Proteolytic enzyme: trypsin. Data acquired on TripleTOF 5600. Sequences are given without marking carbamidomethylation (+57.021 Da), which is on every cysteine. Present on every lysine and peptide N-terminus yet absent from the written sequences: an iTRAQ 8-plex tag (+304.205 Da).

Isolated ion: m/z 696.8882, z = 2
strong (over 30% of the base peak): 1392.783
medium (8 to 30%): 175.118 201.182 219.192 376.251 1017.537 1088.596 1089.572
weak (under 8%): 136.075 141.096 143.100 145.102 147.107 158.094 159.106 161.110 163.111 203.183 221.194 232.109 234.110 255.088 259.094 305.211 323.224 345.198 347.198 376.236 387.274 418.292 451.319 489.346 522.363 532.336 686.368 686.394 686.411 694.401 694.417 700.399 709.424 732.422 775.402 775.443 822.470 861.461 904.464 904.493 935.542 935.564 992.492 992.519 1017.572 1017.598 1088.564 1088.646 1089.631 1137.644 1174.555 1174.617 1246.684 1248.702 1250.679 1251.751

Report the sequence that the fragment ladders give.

Given a precursor m/z of 696.8882 and a charge of 2+, the neutral mass equals 1391.762 Da.

y ladder from the C-terminus, baseline water + proton = 19.018:
y1 175.118: +156.100 = R
y 532.336: +357.218 = a gap, left open
y 775.402: +243.066 = possibly D + Q, or E + N (order not shown)
y 904.464: +129.062 = E
y 1017.537: +113.073 = L/I
Last y -> MH+ (whole peptide): 375.23 = A with the terminal +304.21

Stepping through the b ions from the N-terminus, beginning from a proton (1.007):
b1 376.251: +375.244 = A with the terminal +304.21
b 732.422: +356.171 = a gap, left open
b 861.461: +129.039 = E
b 992.492: +131.031 = M
What is left from the last b ion to MH+ less water: 382.27 = a gap, left open

Joining the ladders at b 732.422 and y 775.402: 114.05 = N
Joining the ladders at b 992.492 and y 175.118: 226.17 = tentatively L/I + L/I

These singly charged ions give only part of the sequence: ALENEM[226.17]R. Any L could be I.

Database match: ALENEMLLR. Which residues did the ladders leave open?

LL accounts for the 226.17 gap (calc. 226.168).
The whole peptide comes to 1391.775 Da, against 1391.762 measured.

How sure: confident
Annotation: 1392.78 = precursor; 376.25 = b1; 175.12 = y1; 1017.54 = y8; 305.21 = cleaved tag; 532.34 = y4; 1088.56 = b7-NH3; 861.46 = b5; 992.49 = b6; 775.40 = y6; 732.42 = b4; 158.09 = y1-NH3; 904.46 = y7